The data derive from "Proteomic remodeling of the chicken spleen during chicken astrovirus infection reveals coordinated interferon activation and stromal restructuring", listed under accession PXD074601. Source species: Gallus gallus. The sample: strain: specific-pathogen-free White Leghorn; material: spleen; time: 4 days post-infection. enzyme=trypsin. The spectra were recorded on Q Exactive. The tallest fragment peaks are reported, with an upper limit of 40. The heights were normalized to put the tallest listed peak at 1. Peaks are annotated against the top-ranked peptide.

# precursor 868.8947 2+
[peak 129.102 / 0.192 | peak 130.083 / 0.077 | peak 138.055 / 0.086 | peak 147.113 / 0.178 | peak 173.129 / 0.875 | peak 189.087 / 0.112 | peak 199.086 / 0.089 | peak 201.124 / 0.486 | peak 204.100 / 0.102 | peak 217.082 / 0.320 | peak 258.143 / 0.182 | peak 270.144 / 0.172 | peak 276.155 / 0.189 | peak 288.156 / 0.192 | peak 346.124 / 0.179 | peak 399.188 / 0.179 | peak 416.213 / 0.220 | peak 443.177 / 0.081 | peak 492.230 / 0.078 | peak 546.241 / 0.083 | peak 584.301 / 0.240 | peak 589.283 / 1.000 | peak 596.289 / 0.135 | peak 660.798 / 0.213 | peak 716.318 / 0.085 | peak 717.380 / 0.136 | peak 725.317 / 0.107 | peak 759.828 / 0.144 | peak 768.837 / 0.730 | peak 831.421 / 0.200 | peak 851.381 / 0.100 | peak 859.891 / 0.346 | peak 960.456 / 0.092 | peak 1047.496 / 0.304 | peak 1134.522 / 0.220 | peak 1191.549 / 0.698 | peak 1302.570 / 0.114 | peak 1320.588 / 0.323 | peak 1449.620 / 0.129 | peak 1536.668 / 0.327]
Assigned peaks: 147.113 (y1), 276.155 (y2), 492.230 (y4), 589.283 (y5), 717.380 (y6), 831.421 (y7), 960.456 (y8), 1047.496 (y9), 1134.522 (y10), 1191.549 (y11), 1320.588 (y12), 660.798 (y12 2+), 725.317 (y13 2+), 1536.668 (y14), 768.837 (y14 2+), 201.124 (b2), 288.156 (b3), 546.241 (b5), 129.102 (y1-H2O), 258.143 (y2-H2O), 1302.570 (y12-H2O), 716.318 (y13-H2O 2+), 759.828 (y14-H2O 2+), 270.144 (b3-H2O), 399.188 (b4-H2O), 173.129 (a2), 859.891 (p-H2O 2+), 189.087 (SE-CO internal), 217.082 (SE internal), 346.124 (SEE internal), 443.177 (PSEE internal)
Assignment: SLSEEGSSENKPSEEK (99%)
PTMs: none; Calculated mass: 1735.7748 Da; Cleavages seen: 13 of 15; Source protein: Ubiquitin protein ligase E3 component n-recognin 4 (UBR4, A0A8V0ZKZ2)